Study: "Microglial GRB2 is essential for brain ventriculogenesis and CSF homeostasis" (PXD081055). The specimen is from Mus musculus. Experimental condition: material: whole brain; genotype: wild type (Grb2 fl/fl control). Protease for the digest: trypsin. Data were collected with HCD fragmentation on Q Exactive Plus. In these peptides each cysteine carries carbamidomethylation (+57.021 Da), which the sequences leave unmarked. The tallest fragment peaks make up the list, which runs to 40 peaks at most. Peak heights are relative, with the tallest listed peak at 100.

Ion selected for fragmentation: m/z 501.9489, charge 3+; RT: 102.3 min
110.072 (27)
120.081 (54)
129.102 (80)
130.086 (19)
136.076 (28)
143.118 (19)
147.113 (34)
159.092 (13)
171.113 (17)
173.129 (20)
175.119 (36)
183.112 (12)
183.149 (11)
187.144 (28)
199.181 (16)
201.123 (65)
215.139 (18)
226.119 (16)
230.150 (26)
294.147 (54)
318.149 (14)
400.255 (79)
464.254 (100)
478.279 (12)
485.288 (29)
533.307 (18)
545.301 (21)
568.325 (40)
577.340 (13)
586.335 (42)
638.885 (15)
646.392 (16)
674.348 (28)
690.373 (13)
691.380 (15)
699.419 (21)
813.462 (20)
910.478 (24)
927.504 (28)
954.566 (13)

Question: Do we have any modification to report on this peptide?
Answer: Yes, the peptide has oxidation on M12.

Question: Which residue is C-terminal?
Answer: Lysine, K.

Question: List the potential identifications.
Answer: KGWLTINNIGIM[Oxidation]K
Match probability: 99%
Next best: none

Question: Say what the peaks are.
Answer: 129.102 y1-H2O+, 130.086 y1-NH3+, 143.118 int(IG-CO), 147.113 y1+, 159.092 W immonium, 171.113 int(IG), 187.144 int(LT-CO), 215.139 int(LT), 230.150 y2-CH4SO+, 294.147 y2+, 318.149 int(GIM[Oxidation]), 400.255 y4-CH4SO+, 464.254 y4+, 485.288 b4+, 568.325 b5-H2O+, 577.340 y5+, 586.335 b5+, 674.348 y6-NH3+, 691.380 y6+, 699.419 b6+, 813.462 b7+, 910.478 b8-NH3+, 927.504 b8+

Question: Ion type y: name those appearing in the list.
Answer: y1, y2, y4, y5 and y6.